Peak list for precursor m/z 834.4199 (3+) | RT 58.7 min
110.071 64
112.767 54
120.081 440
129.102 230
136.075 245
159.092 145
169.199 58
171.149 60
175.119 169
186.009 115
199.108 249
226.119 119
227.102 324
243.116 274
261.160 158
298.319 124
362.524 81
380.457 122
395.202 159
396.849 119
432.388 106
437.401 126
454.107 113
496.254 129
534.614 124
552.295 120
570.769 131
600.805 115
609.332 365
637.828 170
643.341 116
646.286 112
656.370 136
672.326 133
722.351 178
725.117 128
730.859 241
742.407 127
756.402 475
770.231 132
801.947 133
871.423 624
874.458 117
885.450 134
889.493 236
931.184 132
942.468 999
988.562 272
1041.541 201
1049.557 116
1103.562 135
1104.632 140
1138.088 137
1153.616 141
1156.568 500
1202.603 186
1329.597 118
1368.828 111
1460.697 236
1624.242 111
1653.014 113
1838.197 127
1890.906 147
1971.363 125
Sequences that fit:
1) PEFVRLFVDNGADVADFLTYGR (secure)
Mods: none | Monoisotopic mass: 2500.2387 Da | Explained intensity: 58% | Precursor neutral mass: 2500.238 Da
Ion assignments:
m/z 120.08: immonium F
m/z 136.08: immonium Y
m/z 175.12: y_1
m/z 199.11: a_2
m/z 227.10: b_2
m/z 261.16: internal LF
m/z 395.20: y_3
m/z 496.25: y_4
m/z 552.30: b_9^2
m/z 600.81: b_10-NH3^2
m/z 609.33: y_5
m/z 637.83: b_11^2
m/z 722.35: b_13-NH3^2
m/z 730.86: b_13^2
m/z 756.40: y_6
m/z 871.42: y_7
m/z 889.49: b_7
m/z 942.47: y_8
m/z 988.56: b_8
m/z 1041.54: y_9
m/z 1138.09: y_20^2
m/z 1156.57: y_10
m/z 1202.60: y_21^2
m/z 1460.70: b_13

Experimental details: Conditions of this sample: run type: standard. Fragmentation technique: HCD. The peptides are synthetic standards.